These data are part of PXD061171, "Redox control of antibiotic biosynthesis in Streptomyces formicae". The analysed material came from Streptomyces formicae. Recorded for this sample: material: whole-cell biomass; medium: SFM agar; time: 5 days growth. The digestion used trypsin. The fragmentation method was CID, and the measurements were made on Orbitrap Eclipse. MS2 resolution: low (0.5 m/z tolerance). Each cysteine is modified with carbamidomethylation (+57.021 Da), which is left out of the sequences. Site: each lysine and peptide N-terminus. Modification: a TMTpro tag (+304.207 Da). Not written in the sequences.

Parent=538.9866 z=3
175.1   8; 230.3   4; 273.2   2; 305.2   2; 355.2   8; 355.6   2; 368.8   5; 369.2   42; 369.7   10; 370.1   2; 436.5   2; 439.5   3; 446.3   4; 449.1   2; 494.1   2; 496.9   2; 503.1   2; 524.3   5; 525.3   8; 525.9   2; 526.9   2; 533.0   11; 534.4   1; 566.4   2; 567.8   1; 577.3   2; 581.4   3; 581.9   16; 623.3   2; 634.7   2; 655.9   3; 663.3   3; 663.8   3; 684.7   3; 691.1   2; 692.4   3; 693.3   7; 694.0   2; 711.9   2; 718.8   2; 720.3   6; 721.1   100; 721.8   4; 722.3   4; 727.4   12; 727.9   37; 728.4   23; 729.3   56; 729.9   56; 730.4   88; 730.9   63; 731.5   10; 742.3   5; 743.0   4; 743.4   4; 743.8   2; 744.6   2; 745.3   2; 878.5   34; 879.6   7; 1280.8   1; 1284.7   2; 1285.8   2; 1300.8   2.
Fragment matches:
175.1,y1 +R
566.4,y4 +IYD
623.3,y5 +G
878.5,y8 +PGT
369.2,b1++ +K
446.3,b3++ +PG
496.9,b4++ +T
525.3,b5++ +G
581.9,b6++ +I
663.3,b7++ +Y
721.1,b8++ +D
273.2,y2-NH3
533.0,prec-H2O+++
879.6,y8 isotope
Rank 1: KPGTGIYDR [near certain]
PTMs: only the fixed ones
Elemental formula: C60[13C]14H121N15[15N]4O20
Theoretical neutral mass: 1613.9386 Da
Precursor error: -0.4 ppm
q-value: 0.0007
Protein: Outer membrane stress sensor protease DegS (KY5_2774, A0A291Q840)
Protein's organism: Streptomyces formicae
Neutral mass: 1613.938 Da
Residues the ladder does not order: P2-G3